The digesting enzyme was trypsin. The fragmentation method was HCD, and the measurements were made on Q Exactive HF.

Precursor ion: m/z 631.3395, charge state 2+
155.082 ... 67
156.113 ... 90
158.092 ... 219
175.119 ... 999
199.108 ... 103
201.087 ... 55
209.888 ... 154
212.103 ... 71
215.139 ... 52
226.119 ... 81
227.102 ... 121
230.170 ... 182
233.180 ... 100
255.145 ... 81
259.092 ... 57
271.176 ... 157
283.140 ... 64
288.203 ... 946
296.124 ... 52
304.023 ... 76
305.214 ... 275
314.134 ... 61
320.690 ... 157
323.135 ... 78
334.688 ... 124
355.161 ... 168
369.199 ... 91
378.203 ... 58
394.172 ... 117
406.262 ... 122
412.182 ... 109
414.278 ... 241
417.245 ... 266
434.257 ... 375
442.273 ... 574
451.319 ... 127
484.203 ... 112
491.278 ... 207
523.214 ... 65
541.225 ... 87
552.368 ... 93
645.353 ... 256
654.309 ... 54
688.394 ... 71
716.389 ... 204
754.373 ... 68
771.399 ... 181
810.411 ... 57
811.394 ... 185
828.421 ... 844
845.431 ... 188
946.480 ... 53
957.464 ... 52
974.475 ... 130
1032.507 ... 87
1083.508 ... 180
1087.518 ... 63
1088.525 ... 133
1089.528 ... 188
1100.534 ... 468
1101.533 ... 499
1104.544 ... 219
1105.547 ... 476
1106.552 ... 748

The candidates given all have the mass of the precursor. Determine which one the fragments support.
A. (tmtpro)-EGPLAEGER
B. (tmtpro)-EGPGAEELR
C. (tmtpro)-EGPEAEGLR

B

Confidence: confident
Interpreted peaks:
ion	m/z
y(1) +R	175.12
y(2) +L	288.20
y(3) +E	417.25
y(7)	771.40
y(8) +G	828.42
b(1) +(tmtpro)-E	434.26
b(2) +G	491.28
b(4) +PG	645.35
b(5) +A	716.39
b(6) +E	845.43
b(7) +E	974.48
y(1)-NH3	158.09
y(2)-NH3	271.18
y(7)-NH3	754.37
y(8)-H2O	810.41
y(8)-NH3	811.39
a(1)	406.26
a(5)	688.39
a(7)	946.48
int(GP)	155.08
int(AE)	201.09
int(GPG)	212.10
int(PGA)	226.12
int(EE)	259.09
int(GPGA)	283.14
int(PGAE)	355.16
int(PGAEE)	484.20
tag ion	305.21